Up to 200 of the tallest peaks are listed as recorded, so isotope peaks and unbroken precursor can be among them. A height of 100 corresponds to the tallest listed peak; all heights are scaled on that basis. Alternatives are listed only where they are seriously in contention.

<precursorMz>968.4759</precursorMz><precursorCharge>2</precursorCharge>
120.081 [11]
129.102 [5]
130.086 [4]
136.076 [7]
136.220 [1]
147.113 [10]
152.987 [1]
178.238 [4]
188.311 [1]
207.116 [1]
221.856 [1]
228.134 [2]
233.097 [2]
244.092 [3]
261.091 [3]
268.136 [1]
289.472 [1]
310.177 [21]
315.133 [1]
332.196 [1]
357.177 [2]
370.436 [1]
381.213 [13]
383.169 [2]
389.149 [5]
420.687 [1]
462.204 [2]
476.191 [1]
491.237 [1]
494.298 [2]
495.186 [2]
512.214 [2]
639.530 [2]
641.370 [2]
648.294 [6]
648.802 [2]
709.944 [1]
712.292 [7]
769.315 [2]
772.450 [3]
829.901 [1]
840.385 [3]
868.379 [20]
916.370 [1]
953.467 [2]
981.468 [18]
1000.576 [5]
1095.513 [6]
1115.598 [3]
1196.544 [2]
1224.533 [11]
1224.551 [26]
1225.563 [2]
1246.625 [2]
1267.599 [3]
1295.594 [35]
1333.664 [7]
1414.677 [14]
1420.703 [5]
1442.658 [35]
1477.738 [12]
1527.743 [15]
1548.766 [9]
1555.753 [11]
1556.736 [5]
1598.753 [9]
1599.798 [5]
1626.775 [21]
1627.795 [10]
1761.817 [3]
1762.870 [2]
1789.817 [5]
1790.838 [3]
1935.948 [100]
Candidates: {"(-17.03)-QRDEAEGVINEAFLAYK": "99%"}
Modifications: cyclisation to pyroglutamate on the N-terminus; Molecular formula: C86H130N22O29; Calculated monoisotopic mass: 1934.9374 Da; Precursor mass error: -0.1 ppm; Share of listed intensity explained: 74%; Backbone bonds with an ion: 14 of 16; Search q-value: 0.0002; From protein: Brain tumor protein-like (LOC113508404, A0A7E5X1Z5); Protein's organism: Trichoplusia ni
Fragment matches:
imm(F) 120.081
y1-H2O+ 129.102
y1-NH3+ 130.086
imm(Y) 136.076
y1+ 147.113
internal IN 228.134
internal NE 244.092
b2+ 268.136
y2+ 310.177
internal NEA 315.133
internal AFL 332.196
internal INE 357.177
y3+ 381.213
b3+ 383.169
b9++ 491.237
y4+ 494.298
b4-NH3+ 495.186
b4+ 512.214
y5+ 641.370
b12++ 648.294
b12++ iso1 648.802
b6+ 712.292
b7+ 769.315
a8+ 840.385
b8+ 868.379
a9+ 953.467
b9+ 981.468
b10+ 1095.513
b11+ 1224.551
b11+ iso1 1225.563
a12+ 1267.599
b12+ 1295.594
b13+ 1442.658
a14+ 1527.743
b14+ 1555.753
b15+ 1626.775
b16+ 1789.817
p+ 1935.948

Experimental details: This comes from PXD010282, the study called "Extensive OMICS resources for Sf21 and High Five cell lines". Species in the dataset: Spodoptera frugiperda and Trichoplusia ni. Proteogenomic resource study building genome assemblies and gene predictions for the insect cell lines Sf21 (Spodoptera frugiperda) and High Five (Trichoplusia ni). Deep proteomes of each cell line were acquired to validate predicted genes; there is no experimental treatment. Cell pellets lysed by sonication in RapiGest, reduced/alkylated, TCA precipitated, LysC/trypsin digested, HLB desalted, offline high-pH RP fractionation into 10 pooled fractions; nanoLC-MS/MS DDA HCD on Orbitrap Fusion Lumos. Sample conditions: strain: High Five; material: cells; extract: tryptic peptides, high pH reversed-phase prefractionated; method: MaxQuant Andromeda peak list, HCD FTMS. Protease: trypsin. The software merged each recognised isotope cluster into one peak at charge 1.